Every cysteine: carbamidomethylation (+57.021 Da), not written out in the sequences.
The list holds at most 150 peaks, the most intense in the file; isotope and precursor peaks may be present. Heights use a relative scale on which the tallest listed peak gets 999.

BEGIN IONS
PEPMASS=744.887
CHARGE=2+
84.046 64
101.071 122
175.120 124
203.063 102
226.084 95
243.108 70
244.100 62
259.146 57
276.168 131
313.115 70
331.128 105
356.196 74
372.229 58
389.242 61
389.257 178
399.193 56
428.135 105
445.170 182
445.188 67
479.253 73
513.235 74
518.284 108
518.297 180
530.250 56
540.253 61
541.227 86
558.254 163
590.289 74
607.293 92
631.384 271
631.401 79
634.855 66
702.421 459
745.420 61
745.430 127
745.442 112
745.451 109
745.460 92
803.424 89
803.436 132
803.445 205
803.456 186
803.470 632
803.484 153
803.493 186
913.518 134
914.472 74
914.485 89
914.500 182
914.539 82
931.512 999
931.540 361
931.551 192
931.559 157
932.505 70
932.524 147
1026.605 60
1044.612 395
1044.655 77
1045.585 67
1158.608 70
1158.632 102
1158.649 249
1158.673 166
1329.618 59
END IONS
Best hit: SDQNLQTALELTR - firm
Modified residues: none
Formula: C61H105N19O24
Calculated mass: 1487.7580 Da
Order not fixed by the main ion series: S1-D2
Ion assignments: y_1 = 175.120, y_2 = 276.168, y_3 = 389.257, y_4 = 518.297, y_5 = 631.384, y_6 = 702.421, y_7 = 803.456, y_8 = 931.512, y_9 = 1044.612, y_10 = 1158.649, b_2 = 203.063, b_3 = 331.128, b_4 = 445.170, b_5 = 558.254, y_2-NH3 = 259.146, y_3-NH3 = 372.229, y_8-H2O = 913.518, y_8-NH3 = 914.500, y_9-H2O = 1026.605, y_11-H2O²⁺ = 634.855, b_3-H2O = 313.115, b_4-NH3 = 428.135, b_5-H2O = 540.253, b_5-NH3 = 541.227, int(QN) = 243.108, int(QNL) = 356.196, imm(E-H2O) = 84.046, imm(Q) = 101.071

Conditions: The sample was taken from Homo sapiens. Recorded for this sample: material: induced pluripotent stem cells; strain: 32R1-P32. The proteins had been digested by trypsin. The instrument in this experiment was TripleTOF 5600.